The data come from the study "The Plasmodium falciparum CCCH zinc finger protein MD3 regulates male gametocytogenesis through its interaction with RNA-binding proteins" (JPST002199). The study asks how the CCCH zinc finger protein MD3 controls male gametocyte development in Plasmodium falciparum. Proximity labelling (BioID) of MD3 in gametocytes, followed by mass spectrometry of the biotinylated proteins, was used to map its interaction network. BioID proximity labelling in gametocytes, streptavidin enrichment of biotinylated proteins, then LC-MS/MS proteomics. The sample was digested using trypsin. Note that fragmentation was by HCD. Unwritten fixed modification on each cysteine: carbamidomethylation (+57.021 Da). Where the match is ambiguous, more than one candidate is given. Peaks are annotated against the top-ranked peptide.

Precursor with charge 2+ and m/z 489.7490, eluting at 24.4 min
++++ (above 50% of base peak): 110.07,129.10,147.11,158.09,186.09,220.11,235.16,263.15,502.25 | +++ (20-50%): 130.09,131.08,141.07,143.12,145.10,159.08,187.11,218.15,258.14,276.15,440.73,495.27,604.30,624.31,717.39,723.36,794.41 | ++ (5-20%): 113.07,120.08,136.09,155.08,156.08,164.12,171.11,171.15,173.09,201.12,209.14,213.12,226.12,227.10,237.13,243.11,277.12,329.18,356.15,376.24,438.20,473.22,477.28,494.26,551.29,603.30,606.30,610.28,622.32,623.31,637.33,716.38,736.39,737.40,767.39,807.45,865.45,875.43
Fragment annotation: 120.08 is immonium F, 129.10 is y1-H2O, 130.09 is y1-NH3, 147.11 is y1, 158.09 is a2, 186.09 is b2, 201.12 is y2-NH3, 218.15 is y2, 243.11 is b3, 329.18 is y3-H2O, 494.26 is y4, 623.31 is y5, 736.39 is y6
Peptide candidates:
  NAGLEFEAK	secure, 99%
Precursor error: +1.7 ppm
Explained intensity: 27%
Bond coverage: 6 of 8
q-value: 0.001
Observed mass: 977.483 Da
Stretches of unproven order: N1-A2, F6-E7